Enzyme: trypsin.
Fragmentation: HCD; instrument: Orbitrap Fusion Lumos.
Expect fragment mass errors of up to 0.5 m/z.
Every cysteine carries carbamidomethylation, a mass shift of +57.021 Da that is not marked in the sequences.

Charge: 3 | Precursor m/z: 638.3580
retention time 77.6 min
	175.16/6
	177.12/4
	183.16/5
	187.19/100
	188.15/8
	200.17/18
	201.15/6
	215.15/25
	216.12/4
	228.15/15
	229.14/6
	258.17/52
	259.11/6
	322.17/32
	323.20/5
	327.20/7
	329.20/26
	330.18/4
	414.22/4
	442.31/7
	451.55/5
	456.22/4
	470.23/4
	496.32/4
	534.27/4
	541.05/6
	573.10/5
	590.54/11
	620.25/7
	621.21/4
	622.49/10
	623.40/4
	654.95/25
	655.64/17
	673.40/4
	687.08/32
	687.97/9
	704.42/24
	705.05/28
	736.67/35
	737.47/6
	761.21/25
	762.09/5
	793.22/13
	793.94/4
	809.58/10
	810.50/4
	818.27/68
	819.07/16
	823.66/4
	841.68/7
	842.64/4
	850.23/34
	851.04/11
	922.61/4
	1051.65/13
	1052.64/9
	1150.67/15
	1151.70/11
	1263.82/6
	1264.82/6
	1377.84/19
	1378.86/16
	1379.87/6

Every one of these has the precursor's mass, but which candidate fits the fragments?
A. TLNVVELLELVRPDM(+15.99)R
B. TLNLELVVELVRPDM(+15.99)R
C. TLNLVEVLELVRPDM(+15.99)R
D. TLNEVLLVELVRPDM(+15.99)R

Best fit: C
Count of matched b and y ions: 10 for A, 11 for B, 15 for C and 10 for D.

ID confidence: firm
Assignments: y1+ at 175.16 | a2+ at 187.19 | b2+ at 215.15 | y2+ at 322.17 | b3+ at 329.20 | b4+ at 442.31 | y4+ at 534.27 | y9++ at 573.10 | y10++ at 622.49 | y5-NH3+ at 673.40 | y11++ at 687.08 | y12++ at 736.67 | y13++ at 793.22 | y14++ at 850.23